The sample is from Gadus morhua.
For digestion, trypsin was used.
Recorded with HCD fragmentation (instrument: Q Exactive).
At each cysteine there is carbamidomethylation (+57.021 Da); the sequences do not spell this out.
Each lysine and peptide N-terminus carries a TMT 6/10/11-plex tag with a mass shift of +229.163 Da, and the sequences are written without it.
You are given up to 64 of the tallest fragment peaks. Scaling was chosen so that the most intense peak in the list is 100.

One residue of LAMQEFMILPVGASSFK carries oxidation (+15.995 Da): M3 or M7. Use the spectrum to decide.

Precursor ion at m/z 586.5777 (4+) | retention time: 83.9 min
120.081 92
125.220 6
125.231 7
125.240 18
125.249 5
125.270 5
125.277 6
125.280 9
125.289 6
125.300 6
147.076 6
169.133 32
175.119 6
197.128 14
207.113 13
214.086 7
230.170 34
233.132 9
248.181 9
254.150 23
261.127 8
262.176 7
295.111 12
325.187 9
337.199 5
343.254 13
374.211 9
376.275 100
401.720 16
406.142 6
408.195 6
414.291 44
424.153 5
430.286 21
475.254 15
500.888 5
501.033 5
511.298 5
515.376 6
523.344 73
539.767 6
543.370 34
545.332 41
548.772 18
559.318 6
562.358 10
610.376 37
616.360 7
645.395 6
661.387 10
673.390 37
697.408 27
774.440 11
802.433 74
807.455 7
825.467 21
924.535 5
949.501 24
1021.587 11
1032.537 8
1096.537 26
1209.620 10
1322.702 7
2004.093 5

With the modification at M7, the peptide reads LAMQEFM(ox)ILPVGASSFK. It is M7, and not M3, that fits b3 at 545.332, b4 at 673.390 and b5 at 802.433.

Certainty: 99%
Peaks accounted for:
120.08 imm(F)
169.13 int(PV-CO)
197.13 int(PV)
230.17 intact tag
233.13 int(M(ox)I-CO)
254.15 int(PVG)
261.13 int(M(ox)I)
262.18 y2 2+
295.11 int(FM(ox))
325.19 int(PVGA)
343.25 b1
374.21 int(M(ox)IL)
376.28 y1
406.14 int(EFM(ox)-H2O)
408.20 int(FM(ox)I)
414.29 b2
424.15 int(EFM(ox))
511.30 y8 2+
523.34 y2
545.33 b3
610.38 y3
645.40 a4
673.39 b4
697.41 y4
774.44 a5
802.43 b5
807.46 y6-H2O
825.47 y6
924.54 y7
949.50 b6
1021.59 y8
1032.54 b7-CH4SO
1096.54 b7
1209.62 b8
1322.70 b9